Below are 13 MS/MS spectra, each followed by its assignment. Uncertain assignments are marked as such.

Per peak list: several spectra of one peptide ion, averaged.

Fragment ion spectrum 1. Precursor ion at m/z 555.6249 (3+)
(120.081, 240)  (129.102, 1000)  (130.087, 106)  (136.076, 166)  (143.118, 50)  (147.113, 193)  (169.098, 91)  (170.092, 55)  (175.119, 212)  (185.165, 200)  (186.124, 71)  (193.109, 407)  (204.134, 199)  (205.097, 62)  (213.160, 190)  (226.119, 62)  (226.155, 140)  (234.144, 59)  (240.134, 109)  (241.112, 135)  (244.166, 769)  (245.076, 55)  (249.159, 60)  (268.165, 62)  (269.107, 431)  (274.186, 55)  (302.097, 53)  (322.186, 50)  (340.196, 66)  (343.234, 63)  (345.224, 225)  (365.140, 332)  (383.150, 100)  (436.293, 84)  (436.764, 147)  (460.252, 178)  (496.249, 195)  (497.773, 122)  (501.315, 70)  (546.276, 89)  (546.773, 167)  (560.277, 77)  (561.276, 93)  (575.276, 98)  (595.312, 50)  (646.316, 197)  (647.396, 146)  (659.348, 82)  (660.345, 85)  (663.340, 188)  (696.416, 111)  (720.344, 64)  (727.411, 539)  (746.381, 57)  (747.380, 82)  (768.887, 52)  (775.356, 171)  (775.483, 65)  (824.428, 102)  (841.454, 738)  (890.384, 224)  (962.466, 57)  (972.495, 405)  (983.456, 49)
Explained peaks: 175.119 is y1 | 226.155 is b2 | 302.097 is int ADN[Deamidated] | 322.186 is b3-H2O | 340.196 is b3 | 345.224 is y3 | 436.293 is int PPIK | 460.252 is y4 | 575.276 is y5 | 646.316 is y6 | 647.396 is int PNPPIK | 663.340 is y12++ | 768.887 is y14++ | 775.356 is y7 | 775.483 is b7 | 890.384 is y8
Likeliest peptide: KPNPPIKN[Deamidated]EADN[Deamidated]GLR (0.99)
Modifications: deamidation on N8 and deamidation on N12
Monoisotopic mass: 1663.8529 Da
Share of listed intensity explained: 20%

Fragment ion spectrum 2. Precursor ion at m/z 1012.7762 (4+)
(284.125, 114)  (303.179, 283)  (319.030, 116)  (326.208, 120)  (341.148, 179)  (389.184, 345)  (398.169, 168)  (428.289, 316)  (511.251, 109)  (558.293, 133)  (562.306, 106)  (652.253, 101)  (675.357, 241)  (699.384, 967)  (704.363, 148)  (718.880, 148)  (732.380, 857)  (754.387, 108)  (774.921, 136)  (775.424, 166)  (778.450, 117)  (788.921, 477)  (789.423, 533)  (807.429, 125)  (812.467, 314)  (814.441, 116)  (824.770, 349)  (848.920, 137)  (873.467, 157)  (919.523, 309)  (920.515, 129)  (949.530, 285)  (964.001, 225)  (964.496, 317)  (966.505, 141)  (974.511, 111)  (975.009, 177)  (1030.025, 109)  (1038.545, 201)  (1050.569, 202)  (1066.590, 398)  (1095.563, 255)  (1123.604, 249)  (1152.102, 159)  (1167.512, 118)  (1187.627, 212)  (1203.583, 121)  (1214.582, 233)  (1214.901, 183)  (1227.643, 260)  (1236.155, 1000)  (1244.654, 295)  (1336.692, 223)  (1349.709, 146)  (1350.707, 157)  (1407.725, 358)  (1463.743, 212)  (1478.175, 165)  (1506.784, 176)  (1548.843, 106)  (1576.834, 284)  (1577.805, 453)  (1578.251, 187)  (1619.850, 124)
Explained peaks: 284.125 is int GPE | 303.179 is y2 | 562.306 is b10++ | 675.357 is b12++ | 699.384 is y6 | 704.363 is y12++ | 789.423 is b14++ | 812.467 is y7 | 873.467 is b16++ | 919.523 is b8 | 920.515 is b8 M+1 | 949.530 is y8 | 974.511 is y17++ | 975.009 is y17++ M+1 | 1030.025 is y18-NH3++ | 1038.545 is y18++ | 1050.569 is y9 | 1066.590 is b9 | 1095.563 is y19++ | 1123.604 is b10 | 1152.102 is y20++ | 1187.627 is y10 | 1227.643 is y11-NH3 | 1236.155 is y22++ | 1244.654 is y11 | 1349.709 is b12 | 1350.707 is b12 M+1 | 1407.725 is y12 | 1506.784 is y13 | 1577.805 is b14 | 1619.850 is y14
Likeliest peptide: LFLTHGHLFGPEN[Deamidated]LPALNQNDVLVYGHTHLPVAEQR (0.75); else LFLTHGHLFGPENLPALN[Deamidated]QNDVLVYGHTHLPVAEQR (0.20)
Too few site-determining ions to place the modification firmly.

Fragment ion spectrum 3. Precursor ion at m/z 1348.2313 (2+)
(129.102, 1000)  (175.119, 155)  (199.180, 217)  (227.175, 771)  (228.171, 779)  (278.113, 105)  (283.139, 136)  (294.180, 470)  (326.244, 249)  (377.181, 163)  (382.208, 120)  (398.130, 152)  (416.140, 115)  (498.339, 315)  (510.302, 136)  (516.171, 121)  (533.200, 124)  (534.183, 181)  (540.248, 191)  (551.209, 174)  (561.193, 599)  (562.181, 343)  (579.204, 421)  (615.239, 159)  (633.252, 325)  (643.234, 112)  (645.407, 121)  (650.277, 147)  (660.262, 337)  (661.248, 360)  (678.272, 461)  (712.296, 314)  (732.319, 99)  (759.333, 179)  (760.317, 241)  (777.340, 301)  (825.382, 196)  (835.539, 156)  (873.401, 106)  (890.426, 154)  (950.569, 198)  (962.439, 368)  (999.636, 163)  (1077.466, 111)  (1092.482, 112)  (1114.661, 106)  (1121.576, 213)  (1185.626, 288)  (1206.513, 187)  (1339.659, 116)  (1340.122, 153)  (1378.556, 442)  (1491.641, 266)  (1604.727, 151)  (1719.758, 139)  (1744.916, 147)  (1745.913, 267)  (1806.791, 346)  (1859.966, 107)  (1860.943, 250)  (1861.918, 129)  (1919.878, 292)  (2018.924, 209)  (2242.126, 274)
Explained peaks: 175.119 is y1 | 199.180 is a2 | 227.175 is b2 | 326.244 is b3 | 498.339 is y4 | 645.407 is y5 | 999.636 is y8 | 1114.661 is y9 | 1121.576 is y20++ | 1744.916 is y15 | 1745.913 is y15 M+1 | 2242.126 is y20
Likeliest peptide: LIVKPN[Deamidated]AVN[Deamidated]GELSEDDIQLFPLLR (0.90)
Modifications: deamidation on N6 and deamidation on N9
Monoisotopic mass: 2694.4480 Da
Share of listed intensity explained: 19%

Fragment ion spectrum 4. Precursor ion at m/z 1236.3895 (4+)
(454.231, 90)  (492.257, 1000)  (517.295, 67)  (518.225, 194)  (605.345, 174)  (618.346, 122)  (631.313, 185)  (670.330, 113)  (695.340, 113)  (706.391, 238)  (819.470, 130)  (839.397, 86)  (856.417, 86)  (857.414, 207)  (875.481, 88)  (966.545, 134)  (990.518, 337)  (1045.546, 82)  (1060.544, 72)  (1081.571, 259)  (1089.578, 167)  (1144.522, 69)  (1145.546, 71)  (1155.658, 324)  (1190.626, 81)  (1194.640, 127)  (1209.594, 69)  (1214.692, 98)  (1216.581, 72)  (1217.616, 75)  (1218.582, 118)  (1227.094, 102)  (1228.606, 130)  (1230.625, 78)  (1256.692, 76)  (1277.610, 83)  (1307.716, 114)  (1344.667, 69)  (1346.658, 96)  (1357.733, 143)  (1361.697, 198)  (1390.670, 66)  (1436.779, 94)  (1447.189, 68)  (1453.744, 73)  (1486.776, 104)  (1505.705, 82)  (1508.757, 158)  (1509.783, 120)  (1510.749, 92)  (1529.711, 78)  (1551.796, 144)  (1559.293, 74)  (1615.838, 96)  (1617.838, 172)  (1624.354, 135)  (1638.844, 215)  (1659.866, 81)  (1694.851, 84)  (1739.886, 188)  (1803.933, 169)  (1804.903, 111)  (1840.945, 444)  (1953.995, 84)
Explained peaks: 517.295 is y5 | 618.346 is y6 | 839.397 is y16-NH3++ | 875.481 is y9 | 990.518 is y10 | 1060.544 is y20-H2O++ | 1089.578 is y11 | 1190.626 is y12 | 1194.640 is b32+++ | 1344.667 is y14-NH3 | 1361.697 is y14 | 1453.744 is b27++ | 1508.757 is y15 | 1509.783 is y15 M+1 | 1559.293 is b29-H2O++ | 1615.838 is b30-H2O++ | 1694.851 is y16
Likeliest peptide: LDPVTLEVTKAIHN[Deamidated]DLKPFGATIN[Deamidated]NTTQTLWFGNTVN[Deamidated]SAVTAIDAK (0.20); else LDPVTLEVTKAIHN[Deamidated]DLKPFGATINN[Deamidated]TTQTLWFGNTVN[Deamidated]SAVTAIDAK (0.20); else LDPVTLEVTKAIHNDLKPFGATIN[Deamidated]N[Deamidated]TTQTLWFGNTVN[Deamidated]SAVTAIDAK (0.20)
Too few site-determining ions to place the modification firmly.

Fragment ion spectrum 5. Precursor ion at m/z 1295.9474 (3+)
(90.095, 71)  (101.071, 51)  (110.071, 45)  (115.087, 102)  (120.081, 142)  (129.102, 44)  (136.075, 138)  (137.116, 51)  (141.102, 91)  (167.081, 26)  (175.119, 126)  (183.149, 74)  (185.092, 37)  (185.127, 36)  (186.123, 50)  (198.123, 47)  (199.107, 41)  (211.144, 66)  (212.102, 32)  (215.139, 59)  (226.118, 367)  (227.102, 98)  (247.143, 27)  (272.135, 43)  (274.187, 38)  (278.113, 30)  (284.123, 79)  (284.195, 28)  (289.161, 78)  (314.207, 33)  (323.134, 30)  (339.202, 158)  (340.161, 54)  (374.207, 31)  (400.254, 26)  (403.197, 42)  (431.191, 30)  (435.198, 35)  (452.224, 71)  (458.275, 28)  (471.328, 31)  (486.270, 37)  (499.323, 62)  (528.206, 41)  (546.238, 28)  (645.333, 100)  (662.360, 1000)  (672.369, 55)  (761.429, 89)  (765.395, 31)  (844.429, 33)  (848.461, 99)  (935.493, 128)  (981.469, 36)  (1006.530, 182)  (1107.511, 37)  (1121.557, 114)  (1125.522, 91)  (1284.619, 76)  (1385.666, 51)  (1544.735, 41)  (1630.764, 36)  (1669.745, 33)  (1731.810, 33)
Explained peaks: 101.071 is immonium Q | 120.081 is immonium F | 136.075 is immonium Y | 167.081 is int SP-H2O | 175.119 is y1 | 183.149 is int PL-CO | 185.092 is int SP | 198.123 is int PQ-CO | 199.107 is int PE-CO | 211.144 is int PL | 212.102 is int NP | 215.139 is int TL | 226.118 is int PQ | 227.102 is int PE | 272.135 is y2-NH3 | 278.113 is int YN | 284.123 is int PEG | 289.161 is y2 | 314.207 is int TLV | 339.202 is int PQL | 340.161 is int NPQ | 374.207 is int PLY | 431.191 is int PEGF | 435.198 is y3-NH3 | 452.224 is y3 | 486.270 is int PQLF | 645.333 is y5-NH3 | 662.360 is y5 | 761.429 is y6 | 765.395 is b6 | 848.461 is y7 | 935.493 is y8 | 981.469 is b8 | 1006.530 is y9 | 1107.511 is b10-H2O | 1121.557 is y10 | 1125.522 is b10 | 1284.619 is y11 | 1385.666 is y12 | 1630.764 is y15 | 1669.745 is b15 | 1731.810 is y16
Likeliest peptide: KTLVYC[Carbamidomethyl]SEGSPEGFNPQLFTSGTTYDASSVPLYNR (0.99)
Modifications: carbamidomethylation on C6
Monoisotopic mass: 3884.8203 Da
Share of listed intensity explained: 80%

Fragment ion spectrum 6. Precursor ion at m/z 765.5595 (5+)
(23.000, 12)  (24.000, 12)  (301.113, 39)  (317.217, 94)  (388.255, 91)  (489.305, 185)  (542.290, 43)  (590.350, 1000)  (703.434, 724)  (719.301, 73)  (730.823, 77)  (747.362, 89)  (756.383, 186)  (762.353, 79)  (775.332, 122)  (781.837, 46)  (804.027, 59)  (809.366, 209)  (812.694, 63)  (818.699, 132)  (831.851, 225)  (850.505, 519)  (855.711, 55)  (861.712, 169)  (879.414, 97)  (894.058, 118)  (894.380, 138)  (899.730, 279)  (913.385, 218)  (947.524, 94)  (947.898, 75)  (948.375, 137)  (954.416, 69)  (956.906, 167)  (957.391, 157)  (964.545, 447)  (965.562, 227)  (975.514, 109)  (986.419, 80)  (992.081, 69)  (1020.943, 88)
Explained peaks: 301.113 is int N[Deamidated]GAG | 317.217 is y3 | 388.255 is y4 | 489.305 is y5 | 590.350 is y6 | 703.434 is y7 | 719.301 is b19+++ | 730.823 is b13++ | 747.362 is b7-NH3 | 818.699 is b23+++ | 831.851 is b15++ | 850.505 is y8 | 861.712 is b24+++ | 879.414 is b8 | 899.730 is b25+++ | 913.385 is b16++ | 947.524 is y9-NH3 | 947.898 is b17-H2O++ | 948.375 is b17-NH3++ | 956.906 is b17++ | 964.545 is y9 | 965.562 is y9 M+1 | 992.081 is b27+++ | 1020.943 is b18++
Likeliest peptide: KGNTSLYDHNN[Deamidated]NTSDYSKN[Deamidated]GAGIENYNFITTAGLK (0.25); else KGNTSLYDHN[Deamidated]NNTSDYSKN[Deamidated]GAGIENYNFITTAGLK (0.25); else KGNTSLYDHNNN[Deamidated]TSDYSKN[Deamidated]GAGIENYNFITTAGLK (0.25); else KGN[Deamidated]TSLYDHNNNTSDYSKN[Deamidated]GAGIENYNFITTAGLK (0.05)
Too few site-determining ions to place the modification firmly.

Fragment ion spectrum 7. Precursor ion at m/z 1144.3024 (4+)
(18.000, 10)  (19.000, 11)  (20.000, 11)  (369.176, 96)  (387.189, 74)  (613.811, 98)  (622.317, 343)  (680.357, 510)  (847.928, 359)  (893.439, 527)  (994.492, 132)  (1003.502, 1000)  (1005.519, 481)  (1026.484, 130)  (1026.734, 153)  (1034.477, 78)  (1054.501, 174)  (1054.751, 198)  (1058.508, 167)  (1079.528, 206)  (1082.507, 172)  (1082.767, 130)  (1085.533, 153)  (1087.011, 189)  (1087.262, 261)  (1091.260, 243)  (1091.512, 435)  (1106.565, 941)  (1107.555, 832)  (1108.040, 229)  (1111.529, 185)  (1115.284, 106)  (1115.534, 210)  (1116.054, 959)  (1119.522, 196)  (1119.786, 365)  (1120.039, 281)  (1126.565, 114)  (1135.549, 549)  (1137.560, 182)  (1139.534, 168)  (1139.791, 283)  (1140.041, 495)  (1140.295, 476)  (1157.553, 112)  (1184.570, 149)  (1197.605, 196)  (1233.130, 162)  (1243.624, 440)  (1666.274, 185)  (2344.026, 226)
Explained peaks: 387.189 is int SADL | 613.811 is y10-NH3++ | 622.317 is y10++ | 680.357 is y5 | 847.928 is y14++ | 994.492 is y17-H2O++ | 1003.502 is y17++ | 1005.519 is y8 | 1106.565 is y9 | 1107.555 is y19-NH3++ | 1108.040 is y19-NH3++ M+1 | 1139.791 is prec-H2O++++ | 1140.041 is prec-NH3++++ | 1140.295 is prec-NH3++++ M+1 | 1197.605 is y20++ | 1233.130 is y21++ | 1243.624 is y10 | 1666.274 is b30++
Likeliest peptide: LAC[Carbamidomethyl]LGFSADLVMQSFC[Carbamidomethyl]HTAAYPKPVDVNTHHTLPDFIMNR (0.60)

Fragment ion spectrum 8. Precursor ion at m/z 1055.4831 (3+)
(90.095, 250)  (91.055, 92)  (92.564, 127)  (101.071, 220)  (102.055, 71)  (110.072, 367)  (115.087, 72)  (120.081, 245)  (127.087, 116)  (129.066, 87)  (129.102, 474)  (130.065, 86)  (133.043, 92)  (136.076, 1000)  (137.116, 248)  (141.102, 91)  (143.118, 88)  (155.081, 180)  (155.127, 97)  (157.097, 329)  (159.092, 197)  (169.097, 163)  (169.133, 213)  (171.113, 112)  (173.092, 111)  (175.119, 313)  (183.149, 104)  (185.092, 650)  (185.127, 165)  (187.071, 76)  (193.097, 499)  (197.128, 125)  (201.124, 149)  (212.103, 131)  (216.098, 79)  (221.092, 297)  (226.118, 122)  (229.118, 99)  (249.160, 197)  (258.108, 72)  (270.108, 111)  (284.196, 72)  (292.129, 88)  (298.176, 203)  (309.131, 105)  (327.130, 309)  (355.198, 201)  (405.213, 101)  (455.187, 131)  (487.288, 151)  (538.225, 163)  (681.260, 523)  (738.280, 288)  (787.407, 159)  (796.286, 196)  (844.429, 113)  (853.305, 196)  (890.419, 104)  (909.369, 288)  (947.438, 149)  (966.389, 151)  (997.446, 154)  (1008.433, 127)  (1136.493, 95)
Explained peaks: 101.071 is immonium Q | 102.055 is immonium E | 133.043 is immonium C(cam) | 159.092 is b3++ | 175.119 is y1 | 455.187 is y7++ | 487.288 is b5 | 681.260 is y5 | 787.407 is b7 | 796.286 is y6 | 909.369 is y7 | 947.438 is b8 | 1008.433 is y8 | 1136.493 is y9
Likeliest peptide: KTSAVNWC[Carbamidomethyl]PNDQTVLANEQVIDGC[Carbamidomethyl]CWR (0.90)
Modifications: carbamidomethylation on C8 and carbamidomethylation on C24
Monoisotopic mass: 3163.4274 Da
Share of listed intensity explained: 22%

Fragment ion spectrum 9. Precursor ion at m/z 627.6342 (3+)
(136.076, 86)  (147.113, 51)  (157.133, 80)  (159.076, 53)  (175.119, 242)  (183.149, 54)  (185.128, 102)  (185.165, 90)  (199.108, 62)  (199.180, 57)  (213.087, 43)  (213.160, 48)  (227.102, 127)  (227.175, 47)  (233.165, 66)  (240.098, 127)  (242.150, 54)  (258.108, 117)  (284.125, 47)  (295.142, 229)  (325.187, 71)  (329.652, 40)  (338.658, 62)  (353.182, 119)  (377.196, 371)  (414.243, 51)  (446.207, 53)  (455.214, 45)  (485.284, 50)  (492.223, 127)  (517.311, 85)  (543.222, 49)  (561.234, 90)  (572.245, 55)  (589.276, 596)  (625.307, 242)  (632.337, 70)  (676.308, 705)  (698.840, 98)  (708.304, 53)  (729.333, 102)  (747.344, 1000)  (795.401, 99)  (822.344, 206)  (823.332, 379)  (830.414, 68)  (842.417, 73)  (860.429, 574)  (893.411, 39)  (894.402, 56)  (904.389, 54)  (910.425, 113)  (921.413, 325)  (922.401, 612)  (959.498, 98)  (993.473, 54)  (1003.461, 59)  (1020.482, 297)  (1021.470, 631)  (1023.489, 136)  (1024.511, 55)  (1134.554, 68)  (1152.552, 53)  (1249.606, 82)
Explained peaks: 157.133 is int IA-CO | 159.076 is int AS | 175.119 is y1 | 185.128 is int IA | 185.165 is int VI-CO | 213.087 is int PD | 213.160 is int VI | 284.125 is int PDA | 295.142 is y5++ | 329.652 is y6-H2O++ | 338.658 is y6++ | 377.196 is y3 | 446.207 is b4 | 492.223 is y4 | 543.222 is b5-H2O | 561.234 is b5 | 572.245 is y5-NH3 | 589.276 is y5 | 676.308 is y6 | 708.304 is b6 | 729.333 is y7-H2O | 747.344 is y7 | 823.332 is b7 | 842.417 is y8-H2O | 860.429 is y8 | 894.402 is a8 | 904.389 is b8-H2O | 922.401 is b8 | 959.498 is y9 | 993.473 is a9 | 1003.461 is b9-H2O | 1021.470 is b9 | 1134.554 is b10
Likeliest peptide: KGEMN[Deamidated]FDVVIASPDAMR (0.99)
Modifications: deamidation on N5
Monoisotopic mass: 1879.8808 Da
Share of listed intensity explained: 69%

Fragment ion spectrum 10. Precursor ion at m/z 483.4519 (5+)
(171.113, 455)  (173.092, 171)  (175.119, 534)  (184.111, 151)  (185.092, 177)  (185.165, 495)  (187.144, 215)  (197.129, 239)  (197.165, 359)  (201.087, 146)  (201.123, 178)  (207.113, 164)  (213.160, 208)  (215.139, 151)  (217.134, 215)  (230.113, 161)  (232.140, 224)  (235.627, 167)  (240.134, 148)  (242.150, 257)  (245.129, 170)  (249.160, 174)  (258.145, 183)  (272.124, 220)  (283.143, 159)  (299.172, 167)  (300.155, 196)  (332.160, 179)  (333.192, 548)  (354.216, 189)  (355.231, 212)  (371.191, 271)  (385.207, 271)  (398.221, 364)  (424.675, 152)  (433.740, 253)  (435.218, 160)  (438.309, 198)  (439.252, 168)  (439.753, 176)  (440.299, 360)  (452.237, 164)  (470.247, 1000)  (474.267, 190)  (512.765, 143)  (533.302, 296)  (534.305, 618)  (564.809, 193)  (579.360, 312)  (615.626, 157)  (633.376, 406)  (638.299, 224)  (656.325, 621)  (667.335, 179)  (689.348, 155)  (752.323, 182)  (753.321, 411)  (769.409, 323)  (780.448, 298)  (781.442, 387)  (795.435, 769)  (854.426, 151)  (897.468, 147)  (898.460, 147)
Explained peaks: 175.119 is y1 | 230.113 is int TAG | 232.140 is y2 | 235.627 is y4++ | 299.172 is int AVQ | 333.192 is y3 | 354.216 is b7++ | 385.207 is y6++ | 435.218 is y20^5 | 452.237 is y4-H2O | 470.247 is y4 | 656.325 is y5 | 769.409 is y6 | 897.468 is y7 | 898.460 is y7 M+1
Likeliest peptide: KITAGVHAENGHMAVQLWHTGR (0.90)
Modifications: none
Monoisotopic mass: 2412.2233 Da
Share of listed intensity explained: 28%

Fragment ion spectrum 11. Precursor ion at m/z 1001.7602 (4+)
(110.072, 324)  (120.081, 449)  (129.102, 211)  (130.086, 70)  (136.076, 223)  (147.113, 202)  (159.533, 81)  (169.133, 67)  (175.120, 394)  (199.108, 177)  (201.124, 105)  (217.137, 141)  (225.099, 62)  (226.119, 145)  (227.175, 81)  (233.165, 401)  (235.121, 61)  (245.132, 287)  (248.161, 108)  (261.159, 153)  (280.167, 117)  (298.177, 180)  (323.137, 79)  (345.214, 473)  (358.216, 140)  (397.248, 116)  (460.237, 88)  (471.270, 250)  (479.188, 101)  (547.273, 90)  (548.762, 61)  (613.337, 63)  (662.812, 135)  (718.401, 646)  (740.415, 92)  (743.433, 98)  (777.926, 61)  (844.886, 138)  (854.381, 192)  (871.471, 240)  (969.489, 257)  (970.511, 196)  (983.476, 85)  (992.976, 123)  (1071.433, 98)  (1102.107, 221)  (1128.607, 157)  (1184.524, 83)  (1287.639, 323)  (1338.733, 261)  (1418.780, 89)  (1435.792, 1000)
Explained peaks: 110.072 is immonium H | 120.081 is immonium F | 136.076 is immonium Y | 175.120 is y1 | 199.108 is int PT | 201.124 is int TV | 225.099 is int SH | 226.119 is int PQ | 233.165 is a2 | 235.121 is int HP | 261.159 is b2 | 280.167 is int PTV-H2O | 298.177 is int PTV | 397.248 is int PTVV | 471.270 is y4 | 479.188 is int PDEH | 548.762 is b9++ | 662.812 is b11++ | 718.401 is y14++ | 777.926 is y15-H2O++ | 844.886 is b14++ | 871.471 is y8 | 970.511 is y9 | 1102.107 is y21++ | 1128.607 is y11 | 1338.733 is y13 | 1418.780 is y14-NH3 | 1435.792 is y14
Likeliest peptide: LFNN[Deamidated]KPDEHLDYSNIPTVVFSHPPIGTVGLTEPQAR (0.45); else LFN[Deamidated]NKPDEHLDYSNIPTVVFSHPPIGTVGLTEPQAR (0.40)
Too few site-determining ions to place the modification firmly.

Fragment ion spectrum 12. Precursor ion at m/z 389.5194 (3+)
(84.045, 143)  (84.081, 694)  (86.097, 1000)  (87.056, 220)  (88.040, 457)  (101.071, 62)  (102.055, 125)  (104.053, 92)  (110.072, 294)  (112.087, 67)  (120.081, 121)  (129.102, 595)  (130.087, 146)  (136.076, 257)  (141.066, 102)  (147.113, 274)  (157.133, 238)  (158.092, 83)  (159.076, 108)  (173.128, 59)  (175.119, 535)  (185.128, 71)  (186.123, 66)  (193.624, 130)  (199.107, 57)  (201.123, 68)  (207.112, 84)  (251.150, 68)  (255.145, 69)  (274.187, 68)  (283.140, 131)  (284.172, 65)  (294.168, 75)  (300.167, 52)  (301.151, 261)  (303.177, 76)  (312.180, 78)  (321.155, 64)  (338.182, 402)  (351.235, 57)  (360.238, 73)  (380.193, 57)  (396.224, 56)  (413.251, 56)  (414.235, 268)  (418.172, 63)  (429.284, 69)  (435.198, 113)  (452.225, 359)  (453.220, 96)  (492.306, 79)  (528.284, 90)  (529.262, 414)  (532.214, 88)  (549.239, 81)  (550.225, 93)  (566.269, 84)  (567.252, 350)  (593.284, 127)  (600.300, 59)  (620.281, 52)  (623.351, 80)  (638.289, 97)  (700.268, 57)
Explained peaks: 84.081 is immonium K-NH3 | 86.097 is immonium L/I | 87.056 is immonium N | 88.040 is immonium D | 112.087 is immonium R-NH3 | 136.076 is immonium Y | 158.092 is y1-NH3 | 175.119 is y1 | 186.123 is b2 | 199.107 is b4-NH3++ | 283.140 is b3-H2O | 301.151 is b3 | 321.155 is y2-NH3 | 338.182 is y2 | 396.224 is b4-H2O | 414.235 is b4 | 435.198 is y3-NH3 | 452.225 is y3 | 453.220 is y3 M+1 | 529.262 is b5 | 549.239 is y4-H2O | 550.225 is y4-NH3 | 567.252 is y4 | 600.300 is b6 | 638.289 is y5
Likeliest peptide: KGN[Deamidated]LDAN[Deamidated]NYR (0.90); else KGN[Deamidated]LDANN[Deamidated]YR (0.10)
Too few site-determining ions to place the modification firmly.
Modifications: deamidation on N3 and deamidation on N7
Monoisotopic mass: 1165.5364 Da
Share of listed intensity explained: 59%

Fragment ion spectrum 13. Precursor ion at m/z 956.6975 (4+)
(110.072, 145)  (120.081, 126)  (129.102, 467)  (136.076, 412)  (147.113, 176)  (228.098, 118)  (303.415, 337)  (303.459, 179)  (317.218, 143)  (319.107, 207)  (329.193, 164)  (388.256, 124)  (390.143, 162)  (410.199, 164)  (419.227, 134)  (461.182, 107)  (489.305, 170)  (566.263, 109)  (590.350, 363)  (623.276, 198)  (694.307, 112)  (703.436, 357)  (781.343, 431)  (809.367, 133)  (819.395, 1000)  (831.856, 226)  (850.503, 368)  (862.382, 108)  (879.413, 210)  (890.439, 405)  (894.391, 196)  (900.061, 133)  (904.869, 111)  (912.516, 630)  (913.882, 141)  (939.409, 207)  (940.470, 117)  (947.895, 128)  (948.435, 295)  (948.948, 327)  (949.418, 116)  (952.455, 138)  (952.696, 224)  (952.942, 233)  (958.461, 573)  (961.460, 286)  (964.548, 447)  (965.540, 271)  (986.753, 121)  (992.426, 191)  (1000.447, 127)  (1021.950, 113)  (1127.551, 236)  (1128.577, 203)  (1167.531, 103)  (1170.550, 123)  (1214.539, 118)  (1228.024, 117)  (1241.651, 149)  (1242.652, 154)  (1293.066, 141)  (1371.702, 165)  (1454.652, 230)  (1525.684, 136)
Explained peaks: 110.072 is immonium H | 120.081 is immonium F | 129.102 is y1-H2O | 136.076 is immonium Y | 147.113 is y1 | 317.218 is y3 | 388.256 is y4 | 489.305 is y5 | 590.350 is y6 | 623.276 is b11++ | 703.436 is y7 | 831.856 is b15++ | 850.503 is y8 | 862.382 is b8-NH3 | 879.413 is b8 | 904.869 is b16-NH3++ | 947.895 is b17-H2O++ | 952.455 is prec-NH3++++ | 952.696 is prec-NH3++++ M+1 | 952.942 is prec-NH3++++ M+2 | 965.540 is y9 | 1128.577 is y10 | 1242.652 is y11 | 1371.702 is y12
Likeliest peptide: KGNTSLYDHNDNTSDYSKNGAGIENYN[Deamidated]FITTAGLK (0.45); else KGNTSLYDHNDNTSDYSKN[Deamidated]GAGIENYNFITTAGLK (0.30); else KGNTSLYDHNDNTSDYSKNGAGIEN[Deamidated]YNFITTAGLK (0.15)
Too few site-determining ions to place the modification firmly.

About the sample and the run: Organism(s): Escherichia coli. Which fragmentation method? HCD.